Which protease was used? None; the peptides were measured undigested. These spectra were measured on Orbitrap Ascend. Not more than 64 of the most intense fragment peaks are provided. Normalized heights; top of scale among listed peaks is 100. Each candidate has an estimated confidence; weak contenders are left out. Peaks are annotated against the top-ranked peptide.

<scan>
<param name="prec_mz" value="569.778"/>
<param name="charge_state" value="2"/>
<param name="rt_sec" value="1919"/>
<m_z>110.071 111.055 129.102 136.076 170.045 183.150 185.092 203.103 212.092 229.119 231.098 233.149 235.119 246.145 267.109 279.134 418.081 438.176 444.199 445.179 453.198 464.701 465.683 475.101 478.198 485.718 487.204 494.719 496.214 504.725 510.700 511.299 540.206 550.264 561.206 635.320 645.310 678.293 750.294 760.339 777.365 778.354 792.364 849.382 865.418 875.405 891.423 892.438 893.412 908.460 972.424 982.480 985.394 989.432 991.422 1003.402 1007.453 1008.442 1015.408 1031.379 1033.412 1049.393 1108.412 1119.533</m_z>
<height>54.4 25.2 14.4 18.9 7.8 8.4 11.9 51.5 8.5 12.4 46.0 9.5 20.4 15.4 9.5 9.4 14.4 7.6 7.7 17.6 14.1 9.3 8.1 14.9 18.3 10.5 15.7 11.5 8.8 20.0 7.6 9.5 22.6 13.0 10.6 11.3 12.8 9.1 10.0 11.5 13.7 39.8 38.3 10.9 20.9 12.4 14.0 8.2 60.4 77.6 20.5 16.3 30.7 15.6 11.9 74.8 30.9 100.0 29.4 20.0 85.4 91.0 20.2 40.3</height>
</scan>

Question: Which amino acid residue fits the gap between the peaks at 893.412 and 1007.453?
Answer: The gap amounts to 114.041; the matching residue is asparagine (N) at residue mass 114.043.

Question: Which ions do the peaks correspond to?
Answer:
246.145 → y2
908.460 → y7
231.098 → b2
550.264 → b4
792.364 → b6
893.412 → b7
1007.453 → b8
229.119 → y2-NH3
875.405 → b7-H2O
203.103 → a2
865.418 → a7
136.076 → Y immonium

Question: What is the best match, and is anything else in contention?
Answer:
#1 TEYRNQTNL [0.99]

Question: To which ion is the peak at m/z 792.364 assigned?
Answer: m/z 792.364 represents b6, namely the first 6 residues (TEYRNQ), charge 1+.